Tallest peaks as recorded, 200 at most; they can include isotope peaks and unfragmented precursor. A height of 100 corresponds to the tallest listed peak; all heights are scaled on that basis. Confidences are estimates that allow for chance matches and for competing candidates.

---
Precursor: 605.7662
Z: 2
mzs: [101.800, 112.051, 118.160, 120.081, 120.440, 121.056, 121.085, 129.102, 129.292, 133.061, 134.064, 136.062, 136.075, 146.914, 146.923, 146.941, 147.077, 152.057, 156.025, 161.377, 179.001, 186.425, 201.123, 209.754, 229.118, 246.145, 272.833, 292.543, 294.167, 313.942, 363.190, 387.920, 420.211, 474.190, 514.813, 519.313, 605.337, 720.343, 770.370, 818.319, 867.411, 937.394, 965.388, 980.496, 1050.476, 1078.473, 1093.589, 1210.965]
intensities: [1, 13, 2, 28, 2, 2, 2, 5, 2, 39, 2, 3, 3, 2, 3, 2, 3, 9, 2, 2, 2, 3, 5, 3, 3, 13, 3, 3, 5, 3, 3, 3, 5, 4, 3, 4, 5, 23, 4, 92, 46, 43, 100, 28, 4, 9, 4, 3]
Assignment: RHS[+79.9663]LEDFLN
Confidence: 99%
Mods: phosphorylation on S3
Calculated monoisotopic mass: 1209.5180 Da
Bond coverage: 4 of 8
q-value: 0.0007
Source protein: Uncharacterized protein (A0A913YH83)
Residues: 453-461
Protein's organism: Exaiptasia diaphana
Precursor neutral mass: 1209.518 Da
Order taken from the database: R1-H2, S3-D6
Identified fragments: 133.061 (y_1), 246.145 (y_2), 294.167 (b_2), 818.319 (b_6), 965.388 (b_7), 1078.473 (b_8), 229.118 (y_2-17), 363.190 (b_3-98), 720.343 (b_6-98), 867.411 (b_7-98), 474.190 (b_7-18^2+), 980.496 (b_8-98), 937.394 (a_7), 1050.476 (a_8), 120.081 (F immonium), 121.085 (F immonium 13C), 134.064 (y_1 13C)

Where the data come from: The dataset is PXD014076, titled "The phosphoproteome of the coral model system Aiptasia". Source organism: Exaiptasia diaphana. The proteins underwent trypsin digestion. The software merged each recognised isotope cluster into one peak at charge 1.